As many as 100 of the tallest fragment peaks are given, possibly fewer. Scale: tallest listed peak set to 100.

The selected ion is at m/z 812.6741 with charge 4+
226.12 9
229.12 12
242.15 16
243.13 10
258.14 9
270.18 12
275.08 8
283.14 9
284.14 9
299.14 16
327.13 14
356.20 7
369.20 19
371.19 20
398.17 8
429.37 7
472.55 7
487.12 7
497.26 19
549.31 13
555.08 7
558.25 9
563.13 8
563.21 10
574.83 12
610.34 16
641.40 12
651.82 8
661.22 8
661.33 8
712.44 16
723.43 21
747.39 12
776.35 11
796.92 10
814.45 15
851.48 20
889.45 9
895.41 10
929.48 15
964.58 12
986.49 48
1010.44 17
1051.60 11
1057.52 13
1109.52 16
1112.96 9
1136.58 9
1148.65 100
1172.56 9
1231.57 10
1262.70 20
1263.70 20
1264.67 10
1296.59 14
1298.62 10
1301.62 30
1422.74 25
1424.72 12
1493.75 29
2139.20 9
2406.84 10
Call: KLVNSVAGC(cam)ADDALAGLVAC(cam)NPSLQLLQGHR (prob. 99%)
PTMs: carbamidomethylation on C9 and carbamidomethylation on C20
Formula: C137H231N43O44S2
Precursor mass error: +2.2 ppm
Explained intensity: 50%
Bonds covered: 16 of 30
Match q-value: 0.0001
Protein: Triokinase and FMN cyclase (TKFC, A0AC11BKL8)
Protein's organism: Ovis aries
Order not shown by the fragments: K1-V6, G8-C9, A10-A13, L14-L17, G29-R31
Fragment matches: 242.15 [internal LQ], 258.14 [internal SVA], 270.18 [internal GLV], 275.08 [internal C(cam)N], 369.20 [y3], 371.19 [internal DALA], 497.26 [y4], 574.83 [y10(2+)], 610.34 [y5], 641.40 [b6], 712.44 [b7], 723.43 [y6], 747.39 [y13(2+)], 796.92 [y14(2+)], 851.48 [y7], 929.48 [b9], 964.58 [y8], 1051.60 [y9], 1148.65 [y10], 1262.70 [y11], 1263.70 [y11+i], 1301.62 [b13], 1422.74 [y12]

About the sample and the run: Taxon: Ovis aries. Digestion enzyme: trypsin. The measurements were made on Q Exactive Plus.